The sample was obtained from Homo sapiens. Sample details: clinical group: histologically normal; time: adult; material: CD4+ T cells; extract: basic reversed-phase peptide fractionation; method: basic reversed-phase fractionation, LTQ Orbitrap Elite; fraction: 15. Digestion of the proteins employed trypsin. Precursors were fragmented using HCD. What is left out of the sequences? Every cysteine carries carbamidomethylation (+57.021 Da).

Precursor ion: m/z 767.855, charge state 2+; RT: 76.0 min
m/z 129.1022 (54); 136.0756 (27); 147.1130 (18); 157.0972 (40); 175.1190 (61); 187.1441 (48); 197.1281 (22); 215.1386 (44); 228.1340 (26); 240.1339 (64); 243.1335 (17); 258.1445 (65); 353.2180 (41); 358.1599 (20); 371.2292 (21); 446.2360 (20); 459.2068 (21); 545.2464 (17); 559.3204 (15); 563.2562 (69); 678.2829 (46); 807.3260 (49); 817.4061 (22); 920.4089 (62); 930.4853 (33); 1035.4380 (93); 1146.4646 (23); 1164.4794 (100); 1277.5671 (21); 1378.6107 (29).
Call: (+43.01)-LTLEDLEDSWDR (confidence 0.99)
Modifications: carbamylation on the N-terminus
Molecular formula: C65H99N17O26
Calculated monoisotopic mass: 1533.6947 Da
Share of listed intensity explained: 87%
Bonds covered: 9 of 11
From protein: Pre-mRNA-processing-splicing factor 8 (PRPF8, Q6P2Q9)
Measured neutral mass: 1533.695 Da
Order not shown by the fragments: S9-D11
Fragment ions: {"129.1022": "a_1", "157.0972": "b_1", "175.1190": "y_1", "187.1441": "int TL-CO", "197.1281": "int TL-H2O", "215.1386": "int TL", "240.1339": "b_2-H2O", "243.1335": "int LE", "258.1445": "b_2", "353.2180": "b_3-H2O", "358.1599": "int LED", "371.2292": "b_3", "459.2068": "int TLED", "545.2464": "y_4-H2O", "563.2562": "y_4", "678.2829": "y_5", "807.3260": "y_6", "920.4089": "y_7", "1035.4380": "y_8", "1146.4646": "y_9-H2O", "1164.4794": "y_9", "1277.5671": "y_10", "1378.6107": "y_11"}